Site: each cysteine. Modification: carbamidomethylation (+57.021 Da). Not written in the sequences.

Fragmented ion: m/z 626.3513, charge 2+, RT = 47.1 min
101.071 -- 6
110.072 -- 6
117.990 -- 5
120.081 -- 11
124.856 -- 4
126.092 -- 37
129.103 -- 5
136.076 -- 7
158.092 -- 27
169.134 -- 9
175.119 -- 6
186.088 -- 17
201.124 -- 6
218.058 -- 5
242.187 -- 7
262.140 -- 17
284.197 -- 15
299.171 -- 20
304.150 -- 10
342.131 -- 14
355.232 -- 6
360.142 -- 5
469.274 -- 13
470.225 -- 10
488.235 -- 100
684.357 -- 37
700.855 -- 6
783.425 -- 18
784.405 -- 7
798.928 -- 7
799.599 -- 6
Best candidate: NALK(ac)VPVPEDK (firm)
Modifications: acetylation on K4
Chemical formula: C56H94N14O18
Share of listed intensity explained: 75%
Protein match: ATP synthase peripheral stalk subunit d, mitochondrial (ATP5PD, O75947)
Organism: Homo sapiens
Observed mass: 1250.688 Da
Termini: one end was not made by the enzyme
Order not shown by the fragments: N1-A2, P6-V7, P8-E9, D10-K11
Fragment annotation:
| m/z | ion |
|---|---|
| 488.235 | y4 |
| 684.357 | y6 |
| 126.092 | Imm-K(ac)-NH3 |
| 158.092 | a2 |
| 299.171 | b3 |
| 783.425 | y7 |
| 186.088 | b2 |
| 262.140 | y2 |
| 284.197 | int(LK(ac)) |
| 342.131 | int(PED) |
| 469.274 | b4 |
| 470.225 | y4-H2O |
| 355.232 | int(ALK(ac)) |
| 129.103 | y1-H2O |

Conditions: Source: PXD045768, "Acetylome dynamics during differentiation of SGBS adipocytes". The biological source of the sample is Homo sapiens. Conditions of this sample: strain: SGBS; material: differentiating adipocytes (cells); treatment: adipogenic differentiation; extract: acetyl-lysine immunoaffinity enriched peptides. enzyme=trypsin. Spectra were acquired on Q Exactive HF.